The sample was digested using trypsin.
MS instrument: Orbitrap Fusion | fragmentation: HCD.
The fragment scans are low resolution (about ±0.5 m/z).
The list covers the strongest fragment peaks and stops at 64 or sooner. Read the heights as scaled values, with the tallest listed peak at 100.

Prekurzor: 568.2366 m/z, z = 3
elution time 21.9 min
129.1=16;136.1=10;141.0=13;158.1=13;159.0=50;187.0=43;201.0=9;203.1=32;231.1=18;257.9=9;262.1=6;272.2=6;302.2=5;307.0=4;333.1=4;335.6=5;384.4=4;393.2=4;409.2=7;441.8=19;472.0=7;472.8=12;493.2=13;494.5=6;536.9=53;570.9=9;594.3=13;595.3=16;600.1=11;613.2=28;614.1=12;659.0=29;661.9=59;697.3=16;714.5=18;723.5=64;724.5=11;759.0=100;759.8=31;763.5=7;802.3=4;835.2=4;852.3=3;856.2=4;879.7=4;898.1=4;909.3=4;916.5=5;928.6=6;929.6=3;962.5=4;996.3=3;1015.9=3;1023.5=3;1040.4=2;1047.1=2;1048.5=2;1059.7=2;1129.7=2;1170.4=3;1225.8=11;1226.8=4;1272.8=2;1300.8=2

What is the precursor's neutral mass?
In daltons, 1701.688, from (m/z − 1.00728) × 3.

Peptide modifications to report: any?
Nope.

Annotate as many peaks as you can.
- 262.1: y2 +SR
- 493.2: y5 +GSS
- 472.0: y8^2+ +RMY
- 536.9: y9^2+ +E
- 594.3: y10^2+ +D
- 659.0: y11^2+ +E
- 723.5: y12^2+ +E
- 759.0: y13^2+ +A
- 187.0: b2 +DA
- 257.9: b3 +A
- 916.5: b8
- 158.1: y1-17
- 1170.4: y10-17
- 714.5: y12-18^2+
- 613.2: b6-18
- 159.0: a2
- 136.1: immonium Y
- 614.1: b6-18 13C

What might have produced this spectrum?
DAAEEDERMYGSSSR - 99%

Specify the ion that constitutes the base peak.
That peak, m/z 759.0, is y13^2+: the last 13 residues (AEEDERMYGSSSR), charge 2+.